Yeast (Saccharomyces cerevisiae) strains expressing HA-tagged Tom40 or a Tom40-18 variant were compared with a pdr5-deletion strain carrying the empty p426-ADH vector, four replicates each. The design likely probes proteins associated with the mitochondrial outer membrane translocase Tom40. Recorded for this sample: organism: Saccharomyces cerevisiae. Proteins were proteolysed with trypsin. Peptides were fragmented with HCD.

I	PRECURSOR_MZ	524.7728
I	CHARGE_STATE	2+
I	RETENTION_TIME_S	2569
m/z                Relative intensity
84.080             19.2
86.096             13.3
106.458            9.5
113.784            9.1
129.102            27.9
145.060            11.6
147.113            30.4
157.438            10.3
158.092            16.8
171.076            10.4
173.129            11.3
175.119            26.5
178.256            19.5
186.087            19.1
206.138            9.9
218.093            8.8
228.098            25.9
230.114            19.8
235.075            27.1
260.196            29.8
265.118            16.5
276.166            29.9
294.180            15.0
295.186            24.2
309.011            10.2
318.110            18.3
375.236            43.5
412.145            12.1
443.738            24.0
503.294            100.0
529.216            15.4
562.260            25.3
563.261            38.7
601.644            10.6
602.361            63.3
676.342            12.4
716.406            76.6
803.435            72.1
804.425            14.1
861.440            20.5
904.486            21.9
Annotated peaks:
y_1 175.119
y_2 276.166
y_3 375.236
y_4 503.294
y_5 602.361
y_6 716.406
y_7 803.435
y_8 904.486
b_2 145.060
y_1-NH3 158.092
y_8-H2O^2 443.738
b_3-H2O 228.098
ID: GSTSNVQVTR (99%)
Modifications: none
Chemical formula: C41H73N15O17
Calculated mass: 1047.5309 Da
Precursor error: +0.2 ppm
Intensity explained: 50%
Bonds covered: 8 of 9
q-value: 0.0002
Precursor neutral mass: 1047.531 Da
Order not fixed by the main ion series: G1-S2